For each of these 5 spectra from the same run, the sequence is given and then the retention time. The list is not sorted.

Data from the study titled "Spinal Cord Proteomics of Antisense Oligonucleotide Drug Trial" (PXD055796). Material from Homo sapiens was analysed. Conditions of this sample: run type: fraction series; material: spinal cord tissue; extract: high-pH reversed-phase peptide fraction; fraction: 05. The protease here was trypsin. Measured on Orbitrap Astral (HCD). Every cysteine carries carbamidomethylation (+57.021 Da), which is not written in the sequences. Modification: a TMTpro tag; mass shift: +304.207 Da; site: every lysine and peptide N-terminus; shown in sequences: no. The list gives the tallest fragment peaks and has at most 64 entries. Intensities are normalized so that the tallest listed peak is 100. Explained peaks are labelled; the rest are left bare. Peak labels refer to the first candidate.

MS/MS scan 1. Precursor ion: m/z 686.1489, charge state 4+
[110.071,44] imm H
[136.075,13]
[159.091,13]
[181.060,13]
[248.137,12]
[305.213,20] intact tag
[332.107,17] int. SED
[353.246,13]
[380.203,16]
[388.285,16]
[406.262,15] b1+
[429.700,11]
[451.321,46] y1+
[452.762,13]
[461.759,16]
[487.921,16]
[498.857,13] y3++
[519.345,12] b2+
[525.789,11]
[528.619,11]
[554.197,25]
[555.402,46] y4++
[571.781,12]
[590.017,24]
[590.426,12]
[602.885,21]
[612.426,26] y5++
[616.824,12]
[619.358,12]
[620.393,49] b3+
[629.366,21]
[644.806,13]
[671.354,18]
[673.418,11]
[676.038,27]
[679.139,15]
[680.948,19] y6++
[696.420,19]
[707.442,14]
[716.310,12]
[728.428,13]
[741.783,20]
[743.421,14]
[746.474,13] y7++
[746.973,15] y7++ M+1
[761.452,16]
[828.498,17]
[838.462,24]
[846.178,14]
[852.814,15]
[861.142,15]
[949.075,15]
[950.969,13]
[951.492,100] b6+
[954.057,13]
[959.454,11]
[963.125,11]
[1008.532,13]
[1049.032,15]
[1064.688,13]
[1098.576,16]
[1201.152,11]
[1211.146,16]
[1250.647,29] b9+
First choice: TITSEDVAEMHNILKK
Certainty: 0.99
RT: 8.4 min

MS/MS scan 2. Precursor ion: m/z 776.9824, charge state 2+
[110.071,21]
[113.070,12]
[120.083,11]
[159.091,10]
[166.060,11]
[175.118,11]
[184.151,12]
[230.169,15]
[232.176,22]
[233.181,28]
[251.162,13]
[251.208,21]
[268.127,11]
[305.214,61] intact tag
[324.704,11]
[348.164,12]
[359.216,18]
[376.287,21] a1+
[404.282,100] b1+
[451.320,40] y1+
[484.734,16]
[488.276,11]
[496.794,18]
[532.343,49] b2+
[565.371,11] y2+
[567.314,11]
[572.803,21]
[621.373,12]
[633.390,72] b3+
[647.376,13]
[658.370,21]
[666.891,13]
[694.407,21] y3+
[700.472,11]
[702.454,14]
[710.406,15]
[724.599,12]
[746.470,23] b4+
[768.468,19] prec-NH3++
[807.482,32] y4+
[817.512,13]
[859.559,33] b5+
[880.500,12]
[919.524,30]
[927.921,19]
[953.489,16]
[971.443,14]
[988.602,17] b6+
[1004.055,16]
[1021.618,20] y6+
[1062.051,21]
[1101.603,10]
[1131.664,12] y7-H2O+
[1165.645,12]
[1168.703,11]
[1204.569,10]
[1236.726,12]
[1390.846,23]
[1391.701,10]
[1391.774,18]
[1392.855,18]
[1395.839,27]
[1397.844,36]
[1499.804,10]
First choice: VQTLIENK
Certainty: 0.99
RT: 7.2 min

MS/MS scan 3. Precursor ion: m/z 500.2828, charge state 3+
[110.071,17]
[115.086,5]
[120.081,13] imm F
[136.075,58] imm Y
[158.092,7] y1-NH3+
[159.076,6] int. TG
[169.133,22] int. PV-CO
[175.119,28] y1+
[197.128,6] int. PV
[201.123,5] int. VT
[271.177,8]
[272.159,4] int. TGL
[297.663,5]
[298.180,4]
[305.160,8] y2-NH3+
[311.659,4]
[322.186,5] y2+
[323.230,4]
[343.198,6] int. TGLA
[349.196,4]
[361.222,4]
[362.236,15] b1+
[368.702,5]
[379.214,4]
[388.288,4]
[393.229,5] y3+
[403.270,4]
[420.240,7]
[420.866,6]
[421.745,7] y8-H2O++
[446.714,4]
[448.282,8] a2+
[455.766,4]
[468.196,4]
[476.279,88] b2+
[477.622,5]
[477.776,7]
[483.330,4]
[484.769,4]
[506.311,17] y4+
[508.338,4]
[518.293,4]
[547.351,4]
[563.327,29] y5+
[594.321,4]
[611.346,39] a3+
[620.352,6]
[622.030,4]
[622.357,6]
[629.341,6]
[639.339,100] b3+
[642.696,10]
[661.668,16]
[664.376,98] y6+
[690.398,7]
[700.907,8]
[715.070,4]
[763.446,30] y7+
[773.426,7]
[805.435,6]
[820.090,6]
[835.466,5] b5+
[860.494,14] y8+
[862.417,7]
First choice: GNYPVTGLAFR
Certainty: 0.99
RT: 7.3 min

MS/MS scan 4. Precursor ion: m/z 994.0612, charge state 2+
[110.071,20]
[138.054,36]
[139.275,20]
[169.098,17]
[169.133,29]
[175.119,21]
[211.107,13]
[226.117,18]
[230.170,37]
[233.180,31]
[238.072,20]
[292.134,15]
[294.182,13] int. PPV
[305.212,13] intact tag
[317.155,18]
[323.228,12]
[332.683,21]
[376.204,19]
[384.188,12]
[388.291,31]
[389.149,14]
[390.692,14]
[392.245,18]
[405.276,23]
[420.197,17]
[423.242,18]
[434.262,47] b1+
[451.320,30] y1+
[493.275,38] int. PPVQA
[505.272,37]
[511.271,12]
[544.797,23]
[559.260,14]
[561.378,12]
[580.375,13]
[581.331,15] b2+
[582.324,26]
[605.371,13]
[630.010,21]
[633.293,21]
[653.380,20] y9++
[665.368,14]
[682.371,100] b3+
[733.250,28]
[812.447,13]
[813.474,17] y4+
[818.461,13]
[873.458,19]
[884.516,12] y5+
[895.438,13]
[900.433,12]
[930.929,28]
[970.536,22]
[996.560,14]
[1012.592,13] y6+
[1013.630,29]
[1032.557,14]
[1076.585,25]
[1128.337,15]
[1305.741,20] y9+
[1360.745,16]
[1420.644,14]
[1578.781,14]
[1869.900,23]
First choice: EFTPPVQAAYQK
Certainty: 0.99
RT: 7.4 min

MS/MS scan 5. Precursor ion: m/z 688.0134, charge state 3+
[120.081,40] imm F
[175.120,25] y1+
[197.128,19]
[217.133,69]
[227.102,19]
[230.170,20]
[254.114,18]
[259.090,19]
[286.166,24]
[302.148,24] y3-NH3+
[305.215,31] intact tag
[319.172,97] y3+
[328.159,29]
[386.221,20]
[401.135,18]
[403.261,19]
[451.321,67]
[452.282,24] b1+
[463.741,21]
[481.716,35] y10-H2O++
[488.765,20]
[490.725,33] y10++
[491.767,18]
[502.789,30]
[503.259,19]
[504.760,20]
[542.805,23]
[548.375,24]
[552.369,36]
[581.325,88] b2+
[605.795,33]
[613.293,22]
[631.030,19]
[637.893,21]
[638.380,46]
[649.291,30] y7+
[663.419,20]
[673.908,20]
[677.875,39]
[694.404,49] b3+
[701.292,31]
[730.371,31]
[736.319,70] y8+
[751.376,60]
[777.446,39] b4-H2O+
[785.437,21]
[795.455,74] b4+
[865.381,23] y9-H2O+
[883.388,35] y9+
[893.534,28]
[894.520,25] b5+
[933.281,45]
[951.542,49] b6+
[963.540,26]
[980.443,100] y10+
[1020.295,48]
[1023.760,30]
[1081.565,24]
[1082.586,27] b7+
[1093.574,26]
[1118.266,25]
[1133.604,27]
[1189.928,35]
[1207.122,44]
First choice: FEITVGMPFSSGADGSR
Certainty: 0.99
RT: 12.9 min